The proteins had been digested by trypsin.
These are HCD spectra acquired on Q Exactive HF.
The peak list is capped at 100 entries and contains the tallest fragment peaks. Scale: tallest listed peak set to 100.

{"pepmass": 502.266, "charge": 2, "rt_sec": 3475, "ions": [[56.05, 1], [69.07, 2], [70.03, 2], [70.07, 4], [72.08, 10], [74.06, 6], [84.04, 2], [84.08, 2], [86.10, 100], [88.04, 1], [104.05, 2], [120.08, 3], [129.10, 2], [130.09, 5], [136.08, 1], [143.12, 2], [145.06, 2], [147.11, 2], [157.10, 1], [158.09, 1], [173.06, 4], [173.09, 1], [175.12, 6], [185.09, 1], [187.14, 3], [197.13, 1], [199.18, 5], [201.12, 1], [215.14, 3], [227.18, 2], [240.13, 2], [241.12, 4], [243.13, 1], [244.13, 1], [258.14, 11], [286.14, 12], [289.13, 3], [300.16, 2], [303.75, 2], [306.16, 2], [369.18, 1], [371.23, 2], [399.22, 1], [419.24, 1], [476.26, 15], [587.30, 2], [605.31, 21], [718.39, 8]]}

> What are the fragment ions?
86.10 (imm. L/I), 605.31 (y5), 476.26 (y4), 286.14 (b3), 258.14 (a3), 718.39 (y6), 175.12 (y1), 199.18 (LI-CO internal), 173.06 (b2), 289.13 (y2-NH3), 215.14 (IE-CO internal), 306.16 (y2), 371.23 (a4), 84.04 (imm. E-H2O), 227.18 (LI internal), 145.06 (a2), 587.30 (y5-H2O), 300.16 (IEG internal), 104.05 (imm. M), 399.22 (b4), 243.13 (IE internal), 88.04 (a1), 158.09 (y1-NH3), 419.24 (y3)

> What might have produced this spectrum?
1. N(+0.98)GLIEGIMR | 0.98

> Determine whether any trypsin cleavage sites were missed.
Missed cleavages: none.

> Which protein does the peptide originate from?
Fe-dependent ADH family (YqdH) (R53137_KAKDMLNK_00063, A0ABN9YI42), residues 215 to 223; it is shared, with other genes numbering 1.

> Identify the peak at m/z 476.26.
Identity of m/z 476.26: y4 - the last 4 residues (GIMR), charge 1+.